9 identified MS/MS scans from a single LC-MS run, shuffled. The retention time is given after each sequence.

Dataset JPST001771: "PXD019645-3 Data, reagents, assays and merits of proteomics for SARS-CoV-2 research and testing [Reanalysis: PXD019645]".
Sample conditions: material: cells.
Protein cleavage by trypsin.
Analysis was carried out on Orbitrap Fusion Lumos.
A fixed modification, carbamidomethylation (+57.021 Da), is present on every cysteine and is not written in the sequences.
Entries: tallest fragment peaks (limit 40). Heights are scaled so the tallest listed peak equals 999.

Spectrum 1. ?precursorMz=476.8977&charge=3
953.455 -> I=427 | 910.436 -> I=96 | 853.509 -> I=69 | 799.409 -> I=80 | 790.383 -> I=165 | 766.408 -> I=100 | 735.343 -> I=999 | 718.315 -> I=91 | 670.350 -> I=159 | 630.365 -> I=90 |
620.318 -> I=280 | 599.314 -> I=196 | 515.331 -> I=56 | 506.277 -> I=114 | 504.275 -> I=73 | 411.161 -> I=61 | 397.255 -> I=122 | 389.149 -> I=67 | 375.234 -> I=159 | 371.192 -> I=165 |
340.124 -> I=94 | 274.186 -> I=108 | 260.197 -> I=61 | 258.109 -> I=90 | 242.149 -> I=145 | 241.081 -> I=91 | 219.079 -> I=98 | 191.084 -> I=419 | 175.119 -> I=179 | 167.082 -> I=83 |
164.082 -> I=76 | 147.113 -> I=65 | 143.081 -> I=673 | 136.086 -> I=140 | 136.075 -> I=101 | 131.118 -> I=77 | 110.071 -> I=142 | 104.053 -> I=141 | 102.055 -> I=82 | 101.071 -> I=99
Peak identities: 101.071 imm(Q); 102.055 imm(E); 104.053 imm(M); 110.071 imm(H); 147.113 y1; 242.149 b2; 260.197 y2; 340.124 internal-SDH; 371.192 b3; 389.149 internal-QEM; 397.255 y3; 411.161 internal-ASDH; 599.314 y5; 670.350 y6
Plausible peptides:
#1 IQEMQEASDHLK - 99%
RT (min): 5.4

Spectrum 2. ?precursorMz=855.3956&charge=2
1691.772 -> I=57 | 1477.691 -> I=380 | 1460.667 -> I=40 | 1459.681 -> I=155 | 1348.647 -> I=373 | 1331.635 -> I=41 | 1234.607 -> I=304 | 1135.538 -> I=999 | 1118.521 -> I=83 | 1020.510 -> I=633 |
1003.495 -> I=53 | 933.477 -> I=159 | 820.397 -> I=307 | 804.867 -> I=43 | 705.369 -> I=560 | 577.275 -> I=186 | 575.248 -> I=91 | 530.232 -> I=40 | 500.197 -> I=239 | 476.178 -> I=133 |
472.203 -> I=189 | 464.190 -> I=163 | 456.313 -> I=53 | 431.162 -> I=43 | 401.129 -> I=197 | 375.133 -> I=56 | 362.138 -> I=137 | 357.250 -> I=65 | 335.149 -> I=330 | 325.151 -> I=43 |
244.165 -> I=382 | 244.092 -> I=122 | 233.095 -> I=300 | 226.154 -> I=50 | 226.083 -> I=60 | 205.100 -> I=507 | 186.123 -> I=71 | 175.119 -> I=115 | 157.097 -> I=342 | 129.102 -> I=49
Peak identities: 175.119 y1; 205.100 a2; 226.083 internal-EN-H2O; 233.095 b2; 244.092 internal-EN; 335.149 y2; 362.138 b3; 375.133 internal-MEN; 464.190 y3; 476.178 b4; 575.248 b5; 577.275 y4; 705.369 y5; 804.867 y13++; 820.397 y6; 933.477 y7; 1020.510 y8; 1118.521 y9-NH3; 1135.538 y9; 1234.607 y10; 1348.647 y11; 1459.681 y12-H2O; 1460.667 y12-NH3; 1477.691 y12
Plausible peptides:
#1 TMENVDSLDKLECR - 99%
RT (min): 8.5

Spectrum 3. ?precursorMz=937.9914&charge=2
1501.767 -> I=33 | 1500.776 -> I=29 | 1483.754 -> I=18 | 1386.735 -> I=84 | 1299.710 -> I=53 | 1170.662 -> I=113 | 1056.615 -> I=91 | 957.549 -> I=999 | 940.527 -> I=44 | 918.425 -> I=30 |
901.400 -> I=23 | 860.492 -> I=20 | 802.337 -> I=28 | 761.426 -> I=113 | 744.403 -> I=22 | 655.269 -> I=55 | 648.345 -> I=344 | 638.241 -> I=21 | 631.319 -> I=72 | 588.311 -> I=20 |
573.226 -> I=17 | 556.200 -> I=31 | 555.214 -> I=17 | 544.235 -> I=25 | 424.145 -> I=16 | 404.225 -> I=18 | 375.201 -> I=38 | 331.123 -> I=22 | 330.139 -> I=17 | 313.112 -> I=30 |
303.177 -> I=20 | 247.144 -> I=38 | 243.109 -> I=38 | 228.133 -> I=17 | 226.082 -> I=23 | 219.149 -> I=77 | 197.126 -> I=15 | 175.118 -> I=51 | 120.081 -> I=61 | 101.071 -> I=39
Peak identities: 101.071 imm(Q); 120.081 imm(F); 175.118 y1; 197.126 internal-VP; 219.149 a2; 228.133 internal-VQ; 243.109 internal-QN; 247.144 b2; 303.177 y2; 313.112 internal-NSE-H2O; 330.139 internal-QNS; 331.123 internal-NSE; 375.201 b3; 404.225 y3; 631.319 y5-NH3; 648.345 y5; 744.403 y6-NH3; 761.426 y6; 802.337 b7-NH3; 860.492 y7; 901.400 b8-NH3; 918.425 b8; 940.527 y8-NH3; 957.549 y8; 1056.615 y9; 1170.662 y10; 1299.710 y11; 1386.735 y12; 1483.754 y13-NH3; 1500.776 y13; 1501.767 y13 isotope
Plausible peptides:
#1 FVQNSENVPVLPFTQR - 99%
RT (min): 12.7

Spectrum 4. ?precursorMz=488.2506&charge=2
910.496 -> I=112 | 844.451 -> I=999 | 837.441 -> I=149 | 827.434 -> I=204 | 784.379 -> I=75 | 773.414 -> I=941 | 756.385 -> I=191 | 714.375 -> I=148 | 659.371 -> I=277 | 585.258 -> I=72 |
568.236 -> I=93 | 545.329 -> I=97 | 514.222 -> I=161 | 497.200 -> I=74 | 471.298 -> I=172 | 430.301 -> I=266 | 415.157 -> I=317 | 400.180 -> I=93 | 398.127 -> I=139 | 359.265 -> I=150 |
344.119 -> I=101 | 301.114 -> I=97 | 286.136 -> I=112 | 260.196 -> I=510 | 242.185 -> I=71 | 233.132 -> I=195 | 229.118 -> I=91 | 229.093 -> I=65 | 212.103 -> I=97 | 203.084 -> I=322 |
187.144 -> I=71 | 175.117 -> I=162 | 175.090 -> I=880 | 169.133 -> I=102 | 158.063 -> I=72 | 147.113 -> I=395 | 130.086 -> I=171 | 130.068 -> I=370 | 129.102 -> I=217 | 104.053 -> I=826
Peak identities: 104.053 imm(M); 129.102 y1-H2O; 130.086 y1-NH3; 147.113 y1; 175.090 a2; 203.084 b2; 229.093 internal-NN; 242.185 y2-H2O; 260.196 y2; 301.114 internal-NDA; 344.119 internal-NND; 359.265 y3; 400.180 internal-NDAV; 415.157 internal-ANND; 430.301 y4; 545.329 y5; 659.371 y6; 756.385 y7-NH3; 773.414 y7; 844.451 y8
Plausible peptides:
#1 MANNDAVLK - 99%
RT (min): 4.9

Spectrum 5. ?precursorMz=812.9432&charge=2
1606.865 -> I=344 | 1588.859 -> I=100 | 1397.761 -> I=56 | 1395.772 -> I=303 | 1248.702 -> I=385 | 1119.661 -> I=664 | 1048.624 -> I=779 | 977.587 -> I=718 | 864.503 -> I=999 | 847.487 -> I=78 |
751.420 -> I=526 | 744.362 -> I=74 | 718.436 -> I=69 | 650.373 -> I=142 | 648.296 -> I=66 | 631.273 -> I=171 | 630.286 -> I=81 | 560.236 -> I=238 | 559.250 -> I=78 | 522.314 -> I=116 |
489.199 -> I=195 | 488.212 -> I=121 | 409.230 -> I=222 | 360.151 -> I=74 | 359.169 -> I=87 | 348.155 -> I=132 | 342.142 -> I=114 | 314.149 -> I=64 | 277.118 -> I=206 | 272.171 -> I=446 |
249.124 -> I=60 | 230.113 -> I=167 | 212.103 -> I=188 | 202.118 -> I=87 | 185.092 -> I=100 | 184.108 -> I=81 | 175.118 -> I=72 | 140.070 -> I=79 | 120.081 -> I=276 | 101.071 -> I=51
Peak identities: 101.071 a1; 120.081 imm(F); 175.118 y1; 202.118 a2; 212.103 b2-H2O; 230.113 b2; 249.124 internal-TF; 272.171 y2; 277.118 internal-FE; 348.155 internal-FEA; 359.169 b3-H2O; 360.151 b3-NH3; 409.230 y3; 488.212 b4-H2O; 489.199 b4-NH3; 522.314 y4; 559.250 b5-H2O; 560.236 b5-NH3; 630.286 b6-H2O; 631.273 b6-NH3; 648.296 b6; 650.373 y5; 751.420 y6; 864.503 y7; 977.587 y8; 1048.624 y9; 1119.661 y10; 1248.702 y11; 1395.772 y12
Plausible peptides:
#1 QTFEAAILTQLHPR - 99%
RT (min): 11.9

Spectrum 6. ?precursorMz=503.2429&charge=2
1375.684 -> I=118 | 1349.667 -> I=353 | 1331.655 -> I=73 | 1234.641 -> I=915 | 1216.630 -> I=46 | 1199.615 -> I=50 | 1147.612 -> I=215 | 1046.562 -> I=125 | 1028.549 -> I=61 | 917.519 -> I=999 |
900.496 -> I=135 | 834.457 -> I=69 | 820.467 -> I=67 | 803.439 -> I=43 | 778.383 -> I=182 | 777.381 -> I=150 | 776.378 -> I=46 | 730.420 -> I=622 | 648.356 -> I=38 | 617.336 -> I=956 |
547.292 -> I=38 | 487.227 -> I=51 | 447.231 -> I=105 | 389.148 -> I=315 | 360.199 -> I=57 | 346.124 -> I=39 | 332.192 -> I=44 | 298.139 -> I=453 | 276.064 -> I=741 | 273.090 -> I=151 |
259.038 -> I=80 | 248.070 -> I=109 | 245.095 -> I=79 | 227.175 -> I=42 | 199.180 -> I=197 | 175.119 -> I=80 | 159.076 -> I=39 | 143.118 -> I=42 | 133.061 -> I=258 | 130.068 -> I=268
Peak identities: 175.119 y1; 248.070 a2; 276.064 b2; 360.199 y3; 389.148 b3; 447.231 y4; 487.227 y5-NH3; 617.336 y6; 730.420 y7
Plausible peptides:
#1 DCLIGSGQR - 99%
RT (min): 5.9

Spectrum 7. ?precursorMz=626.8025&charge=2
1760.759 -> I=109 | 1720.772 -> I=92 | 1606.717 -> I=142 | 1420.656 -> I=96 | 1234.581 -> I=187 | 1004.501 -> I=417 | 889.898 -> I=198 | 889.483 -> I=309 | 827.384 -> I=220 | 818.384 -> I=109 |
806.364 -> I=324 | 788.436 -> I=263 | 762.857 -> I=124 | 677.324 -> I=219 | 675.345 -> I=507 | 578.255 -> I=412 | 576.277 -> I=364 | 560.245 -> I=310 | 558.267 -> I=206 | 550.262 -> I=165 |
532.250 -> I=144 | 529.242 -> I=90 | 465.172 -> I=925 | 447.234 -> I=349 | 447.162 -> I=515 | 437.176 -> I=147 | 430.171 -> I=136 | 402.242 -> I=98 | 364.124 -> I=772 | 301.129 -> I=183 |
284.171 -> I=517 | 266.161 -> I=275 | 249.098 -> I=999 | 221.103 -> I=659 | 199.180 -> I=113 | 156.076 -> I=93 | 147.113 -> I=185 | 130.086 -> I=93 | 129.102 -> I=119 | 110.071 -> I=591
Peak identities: 110.071 imm(H); 129.102 y1-H2O; 130.086 y1-NH3; 147.113 y1; 221.103 a2; 249.098 b2; 266.161 y2-H2O; 284.171 y2; 301.129 internal-YH; 364.124 b3; 430.171 internal-EYH; 437.176 a4; 447.162 b4-H2O; 447.234 y3; 465.172 b4; 529.242 internal-VEYH; 550.262 a5; 558.267 y4-H2O; 560.245 b5-H2O; 576.277 y4; 578.255 b5; 675.345 y5; 677.324 b6; 788.436 y6; 806.364 b7; 889.483 y7; 1004.501 y8
Plausible peptides:
#1 (-17.03)-QHDTLVEYHK - 99%
RT (min): 5.2

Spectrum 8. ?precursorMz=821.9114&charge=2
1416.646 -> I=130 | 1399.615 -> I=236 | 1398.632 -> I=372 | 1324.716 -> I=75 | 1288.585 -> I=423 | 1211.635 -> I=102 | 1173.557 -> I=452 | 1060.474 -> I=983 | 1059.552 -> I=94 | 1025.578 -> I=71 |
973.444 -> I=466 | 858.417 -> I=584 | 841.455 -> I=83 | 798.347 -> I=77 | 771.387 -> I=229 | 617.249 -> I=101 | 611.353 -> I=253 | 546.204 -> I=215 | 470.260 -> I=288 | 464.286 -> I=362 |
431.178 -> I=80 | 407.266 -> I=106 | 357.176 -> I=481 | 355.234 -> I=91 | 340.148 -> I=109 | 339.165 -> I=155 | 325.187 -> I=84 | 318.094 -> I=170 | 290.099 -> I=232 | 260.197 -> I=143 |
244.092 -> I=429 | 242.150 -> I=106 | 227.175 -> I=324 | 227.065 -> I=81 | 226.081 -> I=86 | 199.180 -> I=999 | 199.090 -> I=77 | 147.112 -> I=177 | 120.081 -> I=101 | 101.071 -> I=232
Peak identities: 101.071 imm(Q); 120.081 imm(F); 147.112 y1; 199.180 a2; 227.175 b2; 242.150 internal-IQ; 244.092 internal-QD; 260.197 y2; 290.099 internal-SDS; 355.234 b3; 357.176 internal-IQD; 407.266 y3; 431.178 internal-DLSD; 464.286 y4; 470.260 b4; 611.353 y5; 771.387 y6; 858.417 y7; 973.444 y8; 1060.474 y9; 1173.557 y10; 1288.585 y11; 1398.632 y12-H2O; 1399.615 y12-NH3; 1416.646 y12
Plausible peptides:
#1 IIQDLSDSCFGFLK - 99%
RT (min): 14.1

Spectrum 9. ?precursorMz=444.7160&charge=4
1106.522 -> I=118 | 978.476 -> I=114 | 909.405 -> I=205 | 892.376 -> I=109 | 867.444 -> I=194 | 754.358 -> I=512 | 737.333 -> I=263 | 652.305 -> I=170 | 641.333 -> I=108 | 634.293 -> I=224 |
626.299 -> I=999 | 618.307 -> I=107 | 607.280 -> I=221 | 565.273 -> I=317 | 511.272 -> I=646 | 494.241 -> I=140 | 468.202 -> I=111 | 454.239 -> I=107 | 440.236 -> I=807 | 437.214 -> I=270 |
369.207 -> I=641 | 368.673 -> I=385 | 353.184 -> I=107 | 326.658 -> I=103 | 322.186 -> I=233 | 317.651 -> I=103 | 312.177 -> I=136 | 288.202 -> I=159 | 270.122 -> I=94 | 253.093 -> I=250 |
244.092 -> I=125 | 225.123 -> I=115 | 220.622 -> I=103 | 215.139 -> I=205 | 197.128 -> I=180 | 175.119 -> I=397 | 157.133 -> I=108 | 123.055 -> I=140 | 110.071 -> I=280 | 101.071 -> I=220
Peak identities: 101.071 imm(Q); 110.071 imm(H); 157.133 a2; 175.119 y1; 220.622 y4++; 244.092 internal-DQ; 253.093 internal-HD; 312.177 y2; 317.651 b6-H2O++; 322.186 b3; 326.658 b6++; 368.673 y7-H2O++; 437.214 b4; 440.236 y4; 511.272 y5; 565.273 b5; 626.299 y6; 634.293 b6-H2O; 652.305 b6; 737.333 y7-NH3; 754.358 y7; 867.444 y8; 892.376 b8-NH3; 909.405 b8; 978.476 y9-H2O
Plausible peptides:
#1 ALHDQSQELQDAAGHR - 99%
RT (min): 4.4